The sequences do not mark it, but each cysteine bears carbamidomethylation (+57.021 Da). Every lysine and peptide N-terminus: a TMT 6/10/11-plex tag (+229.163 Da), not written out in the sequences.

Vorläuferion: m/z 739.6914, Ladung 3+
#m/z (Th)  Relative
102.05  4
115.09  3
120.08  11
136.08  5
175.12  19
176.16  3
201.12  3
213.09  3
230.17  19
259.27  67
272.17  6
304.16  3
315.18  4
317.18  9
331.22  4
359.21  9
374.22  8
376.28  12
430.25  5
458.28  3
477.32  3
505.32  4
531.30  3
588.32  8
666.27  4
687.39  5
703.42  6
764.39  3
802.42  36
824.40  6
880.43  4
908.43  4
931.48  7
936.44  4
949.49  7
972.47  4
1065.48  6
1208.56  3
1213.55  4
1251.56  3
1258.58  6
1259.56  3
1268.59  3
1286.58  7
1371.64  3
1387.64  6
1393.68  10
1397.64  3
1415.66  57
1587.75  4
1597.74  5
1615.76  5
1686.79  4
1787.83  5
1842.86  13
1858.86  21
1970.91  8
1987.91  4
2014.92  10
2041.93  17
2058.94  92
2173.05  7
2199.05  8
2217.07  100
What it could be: {"EVYGSNFCDIAVTLDER": "85%"}
Modifications: only the fixed ones | Calculated monoisotopic mass: 2216.0622 Da | Precursor error: -4.4 ppm | Intensity explained: 27% | Bonds covered: 4 of 16 | Protein: N-acetyl-gamma-glutamyl-phosphate reductase (argC, P23715) | Protein positions: 285-301 | Organism: Bacillus subtilis | Residues whose order the peaks leave open: Y3-D15
Ions assigned: 175.12 y1 +R | 304.16 y2 +E | 1858.86 y16 | 359.21 b1 +E | 458.28 b2 +V | 331.22 a1 | 2217.07 p | 102.05 imm E | 120.08 imm F | 136.08 imm Y | 230.17 intact tag

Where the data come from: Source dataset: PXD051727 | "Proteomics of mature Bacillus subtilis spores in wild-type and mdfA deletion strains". The sample was sourced from Bacillus subtilis PY79. Conditions of this sample: strain: PY79; material: mature spores; extract: high pH reversed-phase peptide fraction; fraction: 1. Enzyme: trypsin. Data were collected on Orbitrap Fusion.